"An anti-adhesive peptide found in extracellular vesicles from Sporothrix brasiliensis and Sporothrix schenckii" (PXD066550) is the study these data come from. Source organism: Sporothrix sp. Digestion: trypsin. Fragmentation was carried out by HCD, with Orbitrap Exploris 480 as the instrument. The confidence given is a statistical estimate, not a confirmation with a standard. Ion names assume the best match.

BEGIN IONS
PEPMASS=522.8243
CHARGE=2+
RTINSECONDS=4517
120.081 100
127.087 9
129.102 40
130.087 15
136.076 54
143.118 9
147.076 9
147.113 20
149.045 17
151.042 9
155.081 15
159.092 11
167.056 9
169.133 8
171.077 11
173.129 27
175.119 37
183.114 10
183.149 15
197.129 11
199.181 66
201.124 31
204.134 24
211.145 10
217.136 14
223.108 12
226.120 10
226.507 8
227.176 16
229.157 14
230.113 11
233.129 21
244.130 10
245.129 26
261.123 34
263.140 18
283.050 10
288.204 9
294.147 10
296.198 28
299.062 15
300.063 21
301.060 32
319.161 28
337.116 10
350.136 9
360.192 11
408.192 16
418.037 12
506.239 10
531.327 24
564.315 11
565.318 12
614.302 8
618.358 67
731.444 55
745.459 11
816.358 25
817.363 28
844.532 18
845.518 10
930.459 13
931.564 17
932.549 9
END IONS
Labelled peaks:
618.358 y6+
731.444 y7+
175.119 y1+
201.124 b2+
296.198 b3-H2O+
173.129 a2+
245.129 y2-NH3+
531.327 y5+
844.532 y8+
931.564 y9+
183.114 b2-H2O+
226.120 internal SGV-H2O
244.130 internal SGV
First choice: LSILSGVISR, near certain
Modifications: none
Elemental formula: C46H85N13O14
Theoretical neutral mass: 1043.6339 Da
Precursor mass error: +0.1 ppm
Cleavages seen: 6 of 9
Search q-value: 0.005
Neutral mass: 1043.634 Da
Order not fixed by the main ion series: G6-S9